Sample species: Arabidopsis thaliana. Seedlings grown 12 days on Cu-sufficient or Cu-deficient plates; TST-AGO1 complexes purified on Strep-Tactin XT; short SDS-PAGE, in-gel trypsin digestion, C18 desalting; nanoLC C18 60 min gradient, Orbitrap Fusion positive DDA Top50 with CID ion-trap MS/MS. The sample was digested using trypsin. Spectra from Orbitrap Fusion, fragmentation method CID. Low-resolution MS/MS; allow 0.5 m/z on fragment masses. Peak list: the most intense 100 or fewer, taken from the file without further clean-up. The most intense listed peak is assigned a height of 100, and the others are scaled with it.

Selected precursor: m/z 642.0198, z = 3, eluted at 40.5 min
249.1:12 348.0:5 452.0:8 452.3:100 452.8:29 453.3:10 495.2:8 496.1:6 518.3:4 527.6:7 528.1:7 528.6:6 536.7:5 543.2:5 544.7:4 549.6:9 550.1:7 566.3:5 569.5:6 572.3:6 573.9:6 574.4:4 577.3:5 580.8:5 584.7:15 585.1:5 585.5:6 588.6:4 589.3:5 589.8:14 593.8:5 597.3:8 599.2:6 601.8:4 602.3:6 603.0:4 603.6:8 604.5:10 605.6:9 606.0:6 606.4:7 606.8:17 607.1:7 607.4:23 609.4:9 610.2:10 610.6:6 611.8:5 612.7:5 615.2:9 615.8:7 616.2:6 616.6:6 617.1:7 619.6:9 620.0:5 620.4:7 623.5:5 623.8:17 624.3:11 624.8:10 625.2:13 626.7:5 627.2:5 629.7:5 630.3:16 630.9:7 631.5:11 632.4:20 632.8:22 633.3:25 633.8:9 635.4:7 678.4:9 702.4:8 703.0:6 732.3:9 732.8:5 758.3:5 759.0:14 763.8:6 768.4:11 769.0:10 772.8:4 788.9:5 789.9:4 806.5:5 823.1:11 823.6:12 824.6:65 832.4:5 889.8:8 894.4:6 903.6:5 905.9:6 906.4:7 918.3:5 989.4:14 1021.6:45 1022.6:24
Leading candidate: IYAIDTKTDPKAPSLYK 99%
Mass error: +1.2 ppm; Intensity explained: 32%; Neutral mass: 1923.038 Da
Peak identities:
a2 249.1
y8(2+) 452.3
y16(3+) 604.5
y5 607.4
b11(2+) 623.8
y6 678.4
y13(2+) 732.3
y7 806.5
y15(2+) 824.6
b16(2+) 889.8
y8 903.6
b9 1021.6
b9 M+1 1022.6